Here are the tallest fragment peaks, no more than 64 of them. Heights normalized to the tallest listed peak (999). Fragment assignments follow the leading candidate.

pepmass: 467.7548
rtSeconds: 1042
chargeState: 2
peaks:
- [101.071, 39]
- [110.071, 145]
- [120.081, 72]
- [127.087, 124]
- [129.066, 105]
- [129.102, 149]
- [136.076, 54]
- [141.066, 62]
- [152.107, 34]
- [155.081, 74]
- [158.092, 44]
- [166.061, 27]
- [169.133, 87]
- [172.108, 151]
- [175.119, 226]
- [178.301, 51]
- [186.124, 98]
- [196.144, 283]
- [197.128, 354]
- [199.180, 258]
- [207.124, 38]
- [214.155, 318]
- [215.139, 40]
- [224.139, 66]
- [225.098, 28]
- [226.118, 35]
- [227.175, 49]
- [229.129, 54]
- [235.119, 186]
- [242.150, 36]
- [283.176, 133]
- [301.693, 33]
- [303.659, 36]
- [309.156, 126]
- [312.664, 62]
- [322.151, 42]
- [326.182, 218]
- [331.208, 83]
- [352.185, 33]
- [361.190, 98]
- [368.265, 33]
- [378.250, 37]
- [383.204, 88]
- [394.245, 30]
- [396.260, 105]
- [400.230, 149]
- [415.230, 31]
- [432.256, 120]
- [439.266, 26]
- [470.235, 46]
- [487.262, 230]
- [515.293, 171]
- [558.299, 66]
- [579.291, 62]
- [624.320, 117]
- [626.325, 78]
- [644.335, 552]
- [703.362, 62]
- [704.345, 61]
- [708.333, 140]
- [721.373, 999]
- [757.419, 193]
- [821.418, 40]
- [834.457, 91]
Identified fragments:
175.12	y1+
331.21	y3+
432.26	y4+
579.29	y5+
708.33	y6+
821.42	y7+
227.18	b2+
158.09	y1-NH3+
415.23	y4-NH3+
515.29	y5-CH4SO+
644.34	y6-CH4SO+
757.42	y7-CH4SO+
199.18	a2+
Top candidate: LLEM[+15.9949]TGVR, probable, 90%
Theoretical neutral mass: 933.4954 Da
Error: -0.3 ppm
Bond coverage: 6 of 7
Species: Scylla paramamosain
Measured neutral mass: 933.495 Da
Residues whose order the peaks leave open: G6-V7

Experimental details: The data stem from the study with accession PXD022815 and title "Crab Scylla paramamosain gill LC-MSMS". Species of origin: Scylla paramamosain. The digesting enzyme was trypsin. These are HCD spectra acquired on Orbitrap Fusion Lumos.